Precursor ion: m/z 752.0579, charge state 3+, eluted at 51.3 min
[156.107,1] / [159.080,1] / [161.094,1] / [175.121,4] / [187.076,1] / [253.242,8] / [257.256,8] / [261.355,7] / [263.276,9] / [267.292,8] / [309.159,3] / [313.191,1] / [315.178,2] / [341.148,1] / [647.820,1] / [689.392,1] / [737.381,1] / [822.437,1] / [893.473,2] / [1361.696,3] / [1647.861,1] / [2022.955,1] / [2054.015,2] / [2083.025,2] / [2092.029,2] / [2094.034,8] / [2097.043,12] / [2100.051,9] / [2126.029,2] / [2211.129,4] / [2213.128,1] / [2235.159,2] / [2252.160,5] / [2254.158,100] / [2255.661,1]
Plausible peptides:
1. (tmtpro)-GTSRPGTPSTDAASTSSTLR	0.60
2. something unlisted	0.40
Identified fragments:
[156.107,1] (?) / [159.080,1] (?) / [161.094,1] (?) / [175.121,4] (y1) / [187.076,1] (?) / [253.242,8] (?) / [257.256,8] (?) / [261.355,7] (?) / [263.276,9] (?) / [267.292,8] (?) / [309.159,3] (?) / [313.191,1] (?) / [315.178,2] (?) / [341.148,1] (?) / [647.820,1] (?) / [689.392,1] (b4-NH3) / [737.381,1] (?) / [822.437,1] (y8) / [893.473,2] (y9) / [1361.696,3] (b11) / [1647.861,1] (?) / [2022.955,1] (?) / [2054.015,2] (?) / [2083.025,2] (?) / [2092.029,2] (?) / [2094.034,8] (?) / [2097.043,12] (?) / [2100.051,9] (?) / [2126.029,2] (?) / [2211.129,4] (?) / [2213.128,1] (?) / [2235.159,2] (?) / [2252.160,5] (?) / [2254.158,100] (p) / [2255.661,1] (?)

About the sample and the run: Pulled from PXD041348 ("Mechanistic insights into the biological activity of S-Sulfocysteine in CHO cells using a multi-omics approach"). The sample was sourced from Cricetulus griseus. The sample: run type: fraction series; strain: CHO-K1 GS; material: cells; extract: tryptic peptides, high pH reversed-phase fraction; fraction: fraction 2. Enzymatic digestion was performed using trypsin. MS instrument: timsTOF Pro.